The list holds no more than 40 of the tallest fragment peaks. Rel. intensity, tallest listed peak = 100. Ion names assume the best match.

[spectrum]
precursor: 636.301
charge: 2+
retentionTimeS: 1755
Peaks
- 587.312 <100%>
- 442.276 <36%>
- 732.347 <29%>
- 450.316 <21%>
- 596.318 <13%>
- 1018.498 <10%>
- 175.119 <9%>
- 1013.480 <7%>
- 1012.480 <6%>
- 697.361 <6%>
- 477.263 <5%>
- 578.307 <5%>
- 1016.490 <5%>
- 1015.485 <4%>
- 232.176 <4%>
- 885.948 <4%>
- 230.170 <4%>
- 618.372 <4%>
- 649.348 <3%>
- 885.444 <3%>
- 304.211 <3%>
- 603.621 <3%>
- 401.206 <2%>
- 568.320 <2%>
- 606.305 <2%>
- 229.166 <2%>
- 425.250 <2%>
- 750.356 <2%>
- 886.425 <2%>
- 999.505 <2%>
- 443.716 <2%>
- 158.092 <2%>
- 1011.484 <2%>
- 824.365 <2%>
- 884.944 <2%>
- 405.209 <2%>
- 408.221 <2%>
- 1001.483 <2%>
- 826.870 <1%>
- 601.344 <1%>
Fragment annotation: {"y1-NH3": 158.092, "y1": 175.119, "y4-NH3": 425.250, "y4": 442.276, "b2": 477.263, "y6-H3PO4": 568.320, "a3": 578.307, "precursor-H3PO4^2": 587.312, "b3": 606.305, "y7-H3PO4": 697.361, "b5-H3PO4": 732.347, "b7-H3PO4": 886.425, "b8-H3PO4": 999.505}
Leading candidate: [TMTpro]-GDEGS[Phospho]PGIR [99%]
Modified residues: a TMTpro tag on the N-terminus and phosphorylation on S5 | Elemental formula: C43[13C]7H84N13[15N]2O21P | Calculated mass: 1270.5879 Da | Explained intensity: 64% | From protein: Collagen alpha-2(IX) chain (COL9A2, Q14055) | Protein positions: 280-288 | Order taken from the database: G1-D2, G4-S5, P6-I8

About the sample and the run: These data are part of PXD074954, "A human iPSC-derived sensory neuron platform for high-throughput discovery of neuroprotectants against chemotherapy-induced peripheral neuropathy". This one is from Homo sapiens. SDS lysis, reduction/alkylation, methanol/chloroform precipitation, Lys-C/trypsin digestion, Fe-NTA phosphopeptide enrichment, TMTpro 18plex labelling, high-pH reversed-phase fractionation into 24 fractions, LC-MS/MS on Orbitrap Ascend. The sample: run type: fraction series; extract: Fe-NTA phosphopeptide enrichment; fraction: 17. Protease used: trypsin. Fragmentation by HCD; spectra measured on Orbitrap Ascend.